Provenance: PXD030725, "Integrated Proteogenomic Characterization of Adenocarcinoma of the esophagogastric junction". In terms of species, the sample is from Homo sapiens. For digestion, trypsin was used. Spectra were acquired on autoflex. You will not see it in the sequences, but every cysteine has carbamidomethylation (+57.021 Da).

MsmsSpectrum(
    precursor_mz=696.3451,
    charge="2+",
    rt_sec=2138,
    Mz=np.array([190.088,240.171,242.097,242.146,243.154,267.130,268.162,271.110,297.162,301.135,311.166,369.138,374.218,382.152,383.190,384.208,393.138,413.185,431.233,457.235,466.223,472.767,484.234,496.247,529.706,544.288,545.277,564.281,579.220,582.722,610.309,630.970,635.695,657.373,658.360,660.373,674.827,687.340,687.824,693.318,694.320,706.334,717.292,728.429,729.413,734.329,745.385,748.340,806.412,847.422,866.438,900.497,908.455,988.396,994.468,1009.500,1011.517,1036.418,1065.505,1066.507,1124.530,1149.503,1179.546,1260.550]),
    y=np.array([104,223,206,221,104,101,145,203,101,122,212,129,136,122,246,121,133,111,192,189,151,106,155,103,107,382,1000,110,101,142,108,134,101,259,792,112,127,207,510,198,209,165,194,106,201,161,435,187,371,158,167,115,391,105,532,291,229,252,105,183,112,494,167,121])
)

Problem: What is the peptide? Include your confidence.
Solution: PGLDTYSLGGGGAAR
Confidence: 99%
Could also be: none in contention

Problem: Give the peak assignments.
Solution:
y4	374.218
y5	431.233
y7	545.277
y8	658.360
y9	745.385
y10	908.455
y11	1009.500
y12	1124.530
b3	268.162
b4	383.190
b5	484.234
b7	734.329
b8	847.422
y11-H2O^2	496.247
y13-H2O^2	610.309
b5-H2O	466.223
a3	240.171
a7	706.334
p-H2O^2	687.340
p-NH3^2	687.824

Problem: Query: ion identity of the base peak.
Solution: Assignment for m/z 545.277: y7, i.e. the last 7 residues (GGGGAAR), charge 1+.

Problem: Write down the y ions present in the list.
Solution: y4, y5, y7, y8, y9, y10, y11 and y12.

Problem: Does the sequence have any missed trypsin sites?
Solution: None were missed.

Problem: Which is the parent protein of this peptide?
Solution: Alpha-N-acetylglucosaminidase (NAGLU, P54802), residues 60 to 74.